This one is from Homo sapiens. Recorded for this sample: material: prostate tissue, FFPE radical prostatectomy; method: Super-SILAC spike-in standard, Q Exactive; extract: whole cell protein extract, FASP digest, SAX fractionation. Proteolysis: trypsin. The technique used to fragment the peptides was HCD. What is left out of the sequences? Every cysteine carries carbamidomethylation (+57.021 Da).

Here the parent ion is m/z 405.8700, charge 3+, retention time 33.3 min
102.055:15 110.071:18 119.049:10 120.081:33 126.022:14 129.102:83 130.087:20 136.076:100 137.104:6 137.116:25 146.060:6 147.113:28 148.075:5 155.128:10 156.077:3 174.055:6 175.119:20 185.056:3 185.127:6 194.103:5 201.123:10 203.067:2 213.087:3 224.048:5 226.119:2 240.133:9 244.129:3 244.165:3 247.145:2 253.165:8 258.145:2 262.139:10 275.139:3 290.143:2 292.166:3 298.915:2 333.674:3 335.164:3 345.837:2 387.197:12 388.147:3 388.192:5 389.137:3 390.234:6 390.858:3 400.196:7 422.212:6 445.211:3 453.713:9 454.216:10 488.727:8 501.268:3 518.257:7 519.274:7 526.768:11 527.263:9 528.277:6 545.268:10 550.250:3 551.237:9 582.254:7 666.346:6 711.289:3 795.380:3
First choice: YKEEFEKN[+0.9840]K 0.99
Modified residues: deamidation on N8 | Theoretical neutral mass: 1214.5819 Da | Share of listed intensity explained: 59% | Bond coverage: 8 of 8 | Protein: LIM and SH3 domain protein 1 (LASP1, Q14847) | Organism: Homo sapiens | Observed mass: 1214.588 Da
Fragment assignments:
  136.076 imm Y
  129.102 y1-H2O
  120.081 imm F
  147.113 y1
  130.087 y1-NH3
  102.055 imm E
  526.768 y8²⁺
  262.139 y2
  454.216 y7-H2O²⁺ iso1
  240.133 int KE-H2O
  453.713 y7-H2O²⁺
  400.196 precursor-NH3³⁺
  519.274 y4
  518.257 y8-NH3²⁺
  390.234 y3
  666.346 y5
  333.674 y5²⁺
  244.129 y2-H2O
  550.250 b4
  501.268 y4-H2O
  275.139 b2-NH3
  292.166 b2
  795.380 y6
  258.145 int KE